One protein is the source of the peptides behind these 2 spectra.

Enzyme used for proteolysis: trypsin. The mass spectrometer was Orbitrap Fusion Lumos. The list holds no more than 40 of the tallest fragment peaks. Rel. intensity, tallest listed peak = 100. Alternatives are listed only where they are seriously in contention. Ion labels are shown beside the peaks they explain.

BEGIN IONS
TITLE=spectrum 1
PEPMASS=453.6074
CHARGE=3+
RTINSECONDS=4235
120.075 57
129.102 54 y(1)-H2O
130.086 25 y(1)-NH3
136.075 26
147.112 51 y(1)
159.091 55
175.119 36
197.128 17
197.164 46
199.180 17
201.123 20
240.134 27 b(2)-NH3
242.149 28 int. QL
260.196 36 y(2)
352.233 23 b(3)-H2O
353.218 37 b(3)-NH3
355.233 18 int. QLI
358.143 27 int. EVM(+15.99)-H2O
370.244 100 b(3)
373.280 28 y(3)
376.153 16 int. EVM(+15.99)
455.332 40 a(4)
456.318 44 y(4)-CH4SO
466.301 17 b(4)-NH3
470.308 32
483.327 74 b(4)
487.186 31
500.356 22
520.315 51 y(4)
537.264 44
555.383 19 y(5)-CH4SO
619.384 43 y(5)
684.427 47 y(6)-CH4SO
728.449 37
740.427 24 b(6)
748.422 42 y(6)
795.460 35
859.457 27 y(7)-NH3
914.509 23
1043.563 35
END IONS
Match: KQLIQEVM(+15.99)LLK
Estimated confidence: firm, 99%

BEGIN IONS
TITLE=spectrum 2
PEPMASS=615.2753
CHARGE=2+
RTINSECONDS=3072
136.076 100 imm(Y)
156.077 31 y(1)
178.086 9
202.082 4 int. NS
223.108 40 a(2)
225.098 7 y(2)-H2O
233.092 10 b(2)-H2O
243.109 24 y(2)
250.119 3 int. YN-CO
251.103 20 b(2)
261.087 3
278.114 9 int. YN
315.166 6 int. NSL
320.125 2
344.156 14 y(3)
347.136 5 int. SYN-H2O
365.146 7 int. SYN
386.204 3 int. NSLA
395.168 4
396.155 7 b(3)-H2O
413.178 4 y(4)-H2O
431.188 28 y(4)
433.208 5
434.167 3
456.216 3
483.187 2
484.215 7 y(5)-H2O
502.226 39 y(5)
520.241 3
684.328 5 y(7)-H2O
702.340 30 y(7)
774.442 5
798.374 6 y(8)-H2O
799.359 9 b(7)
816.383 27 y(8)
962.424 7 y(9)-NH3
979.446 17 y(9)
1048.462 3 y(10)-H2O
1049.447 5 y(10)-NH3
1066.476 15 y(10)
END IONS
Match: YSYNSLASTSH
Estimated confidence: firm, 99%

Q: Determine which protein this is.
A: Uncharacterized protein (g.4972, A0A1B6FLB9, Cuerna arida).

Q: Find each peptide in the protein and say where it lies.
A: KQLIQEVMLLK (80-90), YSYNSLASTSH (127-137).

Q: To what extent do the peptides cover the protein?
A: Coverage by residue: 22 of 137 (16%).